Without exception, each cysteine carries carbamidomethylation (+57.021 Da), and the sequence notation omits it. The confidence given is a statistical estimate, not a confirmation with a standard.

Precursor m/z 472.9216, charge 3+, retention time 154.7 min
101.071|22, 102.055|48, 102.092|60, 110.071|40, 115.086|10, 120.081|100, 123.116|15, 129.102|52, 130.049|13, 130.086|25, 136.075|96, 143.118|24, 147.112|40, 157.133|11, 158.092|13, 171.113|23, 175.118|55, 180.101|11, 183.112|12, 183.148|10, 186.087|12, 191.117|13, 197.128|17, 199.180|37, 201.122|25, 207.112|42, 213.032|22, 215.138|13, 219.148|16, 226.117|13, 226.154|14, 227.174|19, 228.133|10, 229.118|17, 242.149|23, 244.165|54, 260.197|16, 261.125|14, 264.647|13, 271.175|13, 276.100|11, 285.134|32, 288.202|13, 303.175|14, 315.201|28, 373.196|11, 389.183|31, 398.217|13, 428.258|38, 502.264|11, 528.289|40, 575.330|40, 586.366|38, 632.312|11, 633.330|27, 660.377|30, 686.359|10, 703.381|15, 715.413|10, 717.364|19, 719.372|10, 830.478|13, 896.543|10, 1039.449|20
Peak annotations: {"175.118": "y1 +R", "288.202": "y2 +L", "586.366": "y5 +LGQ", "715.413": "y6 +E", "261.125": "b2 +IM(+15.99)", "389.183": "b3 +Q", "502.264": "b4 +L", "158.092": "y1-NH3", "271.175": "y2-NH3", "197.128": "b2-CH4SO", "101.071": "immonium Q", "102.055": "immonium E"}
Matches: {"IM(+15.99)QLEAELGQLR": "probable"}
Elemental formula: C60H105N17O20S
Precursor error: -0.9 ppm
Cleavages seen: 7 of 11
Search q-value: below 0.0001
Taxon: Danio rerio
Neutral mass: 1415.743 Da

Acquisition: This one is from Danio rerio. Conditions of this sample: material: whole brain homogenate. Proteolysis: trypsin. The experiment used Q Exactive as its mass spectrometer.